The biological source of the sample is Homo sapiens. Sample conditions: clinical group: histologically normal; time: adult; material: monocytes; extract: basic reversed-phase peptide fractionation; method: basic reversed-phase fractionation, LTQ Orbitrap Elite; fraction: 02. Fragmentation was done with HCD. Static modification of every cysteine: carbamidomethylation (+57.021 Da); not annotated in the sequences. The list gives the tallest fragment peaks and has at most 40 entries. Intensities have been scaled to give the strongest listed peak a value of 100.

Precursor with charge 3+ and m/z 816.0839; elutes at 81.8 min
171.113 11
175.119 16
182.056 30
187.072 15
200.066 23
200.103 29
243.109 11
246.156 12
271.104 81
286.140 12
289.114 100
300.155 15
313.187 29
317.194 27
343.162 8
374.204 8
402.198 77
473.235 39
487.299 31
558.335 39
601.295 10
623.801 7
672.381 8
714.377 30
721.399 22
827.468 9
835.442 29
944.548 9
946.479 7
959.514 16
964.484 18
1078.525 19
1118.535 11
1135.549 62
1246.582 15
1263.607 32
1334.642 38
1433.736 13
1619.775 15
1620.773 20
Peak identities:
175.119  y1
246.156  y2
317.194  y3
487.299  y5
558.335  y6
721.399  y7
835.442  y8
964.484  y9
1078.525  y10
1135.549  y11
1263.607  y12
1334.642  y13
1619.775  y16
289.114  b3
402.198  b4
473.235  b5
601.295  b6
714.377  b7
827.468  b8
946.479  y9-H2O
1246.582  y12-NH3
200.066  b2-H2O
271.104  b3-H2O
374.204  a4
171.113  int. LG
187.072  int. GE
200.103  int. AQ
286.140  int. GEV
300.155  int. LGE
313.187  int. IAQ
1620.773  y16 M+1
Candidate: [+43.0058]-SSAIAQLLGEVAQGNENYAGIAAR 99%
Error: +2.1 ppm
Cleavages seen: 18 of 23
Taxon: Homo sapiens
Observed mass: 2445.230 Da
Residues whose order the peaks leave open: S1-A3, G9-V11, G20-I21